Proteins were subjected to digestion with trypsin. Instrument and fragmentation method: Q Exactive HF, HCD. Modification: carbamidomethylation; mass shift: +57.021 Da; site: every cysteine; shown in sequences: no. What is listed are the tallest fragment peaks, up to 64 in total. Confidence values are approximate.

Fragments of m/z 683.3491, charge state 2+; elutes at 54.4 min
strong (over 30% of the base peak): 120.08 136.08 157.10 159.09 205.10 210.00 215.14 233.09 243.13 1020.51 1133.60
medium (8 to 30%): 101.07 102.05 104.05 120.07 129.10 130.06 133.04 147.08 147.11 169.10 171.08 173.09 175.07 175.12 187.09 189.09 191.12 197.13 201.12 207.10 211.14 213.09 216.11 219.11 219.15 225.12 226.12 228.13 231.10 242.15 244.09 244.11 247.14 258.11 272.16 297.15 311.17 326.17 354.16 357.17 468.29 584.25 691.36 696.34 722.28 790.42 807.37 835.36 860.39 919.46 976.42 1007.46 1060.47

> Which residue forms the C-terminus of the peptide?
Lysine (K).

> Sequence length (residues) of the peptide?
Peptide length = 12 residues.

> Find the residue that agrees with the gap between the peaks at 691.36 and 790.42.
Measured gap 99.06 versus residue mass 99.07: a match to valine (V).

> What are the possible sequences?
{"TMLTEVLQDSTK": "secure"}

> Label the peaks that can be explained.
y1 (147.11); y6 (691.36); y7 (790.42); y8 (919.46); y9 (1020.51); y10 (1133.60); b2 (233.09); y1-H2O (129.10); a2 (205.10); imm. Q (101.07); imm. E (102.05); imm. M (104.05)

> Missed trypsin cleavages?
None were missed.

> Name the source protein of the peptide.
Myosin-11-like (LOC116299335, A0A6P8IDX2, Actinia tenebrosa), residues 357 to 368.

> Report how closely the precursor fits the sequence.
The computed m/z is 683.3501; the error is therefore -1.5 ppm.